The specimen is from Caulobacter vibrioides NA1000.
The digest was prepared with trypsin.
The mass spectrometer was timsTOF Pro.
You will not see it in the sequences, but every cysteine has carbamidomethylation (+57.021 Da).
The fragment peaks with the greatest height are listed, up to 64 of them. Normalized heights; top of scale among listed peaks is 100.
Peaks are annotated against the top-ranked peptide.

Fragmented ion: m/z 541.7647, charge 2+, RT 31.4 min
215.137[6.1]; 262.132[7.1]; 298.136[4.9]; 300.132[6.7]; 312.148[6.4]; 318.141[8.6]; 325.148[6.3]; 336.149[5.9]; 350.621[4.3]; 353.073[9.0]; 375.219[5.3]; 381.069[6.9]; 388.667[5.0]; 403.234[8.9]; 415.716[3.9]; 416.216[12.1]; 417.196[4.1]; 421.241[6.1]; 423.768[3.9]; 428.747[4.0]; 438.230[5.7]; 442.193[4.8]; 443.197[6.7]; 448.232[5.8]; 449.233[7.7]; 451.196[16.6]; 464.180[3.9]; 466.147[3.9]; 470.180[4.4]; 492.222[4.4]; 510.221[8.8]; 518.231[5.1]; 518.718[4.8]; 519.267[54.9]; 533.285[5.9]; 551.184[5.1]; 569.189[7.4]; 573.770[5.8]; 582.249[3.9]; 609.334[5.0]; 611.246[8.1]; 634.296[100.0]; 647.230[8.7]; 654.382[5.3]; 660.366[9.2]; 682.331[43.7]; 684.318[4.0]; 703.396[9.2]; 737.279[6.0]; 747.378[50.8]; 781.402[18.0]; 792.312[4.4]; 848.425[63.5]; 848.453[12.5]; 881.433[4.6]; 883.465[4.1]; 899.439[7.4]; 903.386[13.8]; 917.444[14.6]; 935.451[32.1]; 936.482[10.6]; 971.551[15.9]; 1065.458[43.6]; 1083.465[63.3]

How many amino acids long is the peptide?
Length: 9 residues.

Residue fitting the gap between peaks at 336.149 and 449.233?
The spacing comes out at 113.084. That corresponds to leucine or isoleucine (L/I), residue mass 113.084.

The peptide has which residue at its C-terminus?
R, that is, arginine.

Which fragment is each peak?
215.137 is int TL; 318.141 is b3-H2O; 336.149 is b3; 415.716 is y7-H2O²⁺; 417.196 is int STLD; 421.241 is a4; 448.232 is y3; 449.233 is b4; 519.267 is y4; 634.296 is y5; 747.378 is y6; 848.425 is y7; 917.444 is y8-H2O; 935.451 is y8

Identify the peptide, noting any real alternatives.
FSTLDALCR, almost certain

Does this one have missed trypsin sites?
No, none.

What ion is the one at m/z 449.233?
The identity of the m/z 449.233 peak is b4: the first 4 residues (FSTL), charge 1+.